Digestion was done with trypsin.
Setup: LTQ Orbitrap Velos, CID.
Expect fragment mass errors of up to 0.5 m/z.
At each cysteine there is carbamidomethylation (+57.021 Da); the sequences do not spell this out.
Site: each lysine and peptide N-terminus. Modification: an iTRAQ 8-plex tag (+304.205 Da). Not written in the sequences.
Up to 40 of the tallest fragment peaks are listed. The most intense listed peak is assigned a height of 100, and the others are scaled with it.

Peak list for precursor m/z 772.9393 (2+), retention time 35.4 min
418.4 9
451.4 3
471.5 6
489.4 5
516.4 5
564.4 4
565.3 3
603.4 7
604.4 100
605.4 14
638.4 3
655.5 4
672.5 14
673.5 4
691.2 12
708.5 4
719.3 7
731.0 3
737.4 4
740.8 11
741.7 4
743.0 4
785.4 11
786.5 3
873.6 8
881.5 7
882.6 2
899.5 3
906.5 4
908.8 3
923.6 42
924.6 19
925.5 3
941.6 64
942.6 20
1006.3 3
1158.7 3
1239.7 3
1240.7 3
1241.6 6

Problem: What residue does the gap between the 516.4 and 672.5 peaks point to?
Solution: Gap: 156.1 | Match: arginine (R) | Residue mass: 156.1

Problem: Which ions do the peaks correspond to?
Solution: b1 = 418.4; b2 = 489.4; y4 = 516.4; y10(2+) = 564.4; b3 = 604.4; b3 13C = 605.4; y5-NH3 = 655.5; y5 = 672.5; b6 = 873.6; y8-H2O = 923.6; y8 = 941.6; y8 13C = 942.6; b8 = 1158.7; b9-H2O = 1239.7; b9-NH3 = 1240.7

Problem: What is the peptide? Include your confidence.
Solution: LADPGDREVLR
Certainty: confident

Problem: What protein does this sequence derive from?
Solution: Phospholipid scramblase 3 (Plscr3, Q6QBQ4, Rattus norvegicus), residues 142 to 152.

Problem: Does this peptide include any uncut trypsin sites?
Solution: 1 left uncut: after R7.